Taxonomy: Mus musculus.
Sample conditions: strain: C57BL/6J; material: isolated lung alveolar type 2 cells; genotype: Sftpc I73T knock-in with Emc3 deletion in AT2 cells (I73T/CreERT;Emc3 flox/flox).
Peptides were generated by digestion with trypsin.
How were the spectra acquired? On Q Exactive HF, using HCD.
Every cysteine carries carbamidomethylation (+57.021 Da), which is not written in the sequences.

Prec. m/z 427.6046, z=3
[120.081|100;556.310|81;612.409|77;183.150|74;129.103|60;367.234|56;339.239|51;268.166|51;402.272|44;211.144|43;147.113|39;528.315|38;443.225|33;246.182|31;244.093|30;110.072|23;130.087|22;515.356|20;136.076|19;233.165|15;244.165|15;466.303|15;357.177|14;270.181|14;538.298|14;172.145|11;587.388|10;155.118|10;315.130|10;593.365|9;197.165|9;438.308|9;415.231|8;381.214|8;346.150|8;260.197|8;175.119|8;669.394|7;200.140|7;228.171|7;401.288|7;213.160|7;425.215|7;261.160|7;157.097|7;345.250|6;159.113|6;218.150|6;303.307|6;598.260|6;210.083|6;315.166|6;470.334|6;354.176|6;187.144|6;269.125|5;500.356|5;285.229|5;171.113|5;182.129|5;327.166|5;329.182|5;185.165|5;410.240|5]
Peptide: KADGALLPIGVVK
Probability correct: 99%
Mods: none
Elemental formula: C59H105N15O16
Calculated monoisotopic mass: 1279.7864 Da
Error: +4.4 ppm
Share of listed intensity explained: 58%
Protein's organism: Mus musculus
Measured neutral mass: 1279.792 Da
Order taken from the database: K1-A2, G4-A5
Fragment annotation:
129.103  y1-18
130.087  y1-17
147.113  y1
172.145  a2
182.129  b2-18
200.140  b2
228.171  y2-18
244.093  internal ADG
246.182  y2
268.166  internal PIG
270.181  internal IGV
315.130  internal ADGA
315.166  b3
345.250  y3
354.176  b4-18
357.177  internal DGAL
367.234  internal PIGV
402.272  y4
415.231  a5
425.215  b5-18
443.225  b5
466.303  internal PIGVV
515.356  y5
528.315  a6
538.298  b6-18
556.310  b6
612.409  y6
669.394  b7
Likely interfering peptide: HPEYAVSVLLR (3+), giving y1 175.119, y3 401.288, y4 500.356, y5 587.388, b5 598.260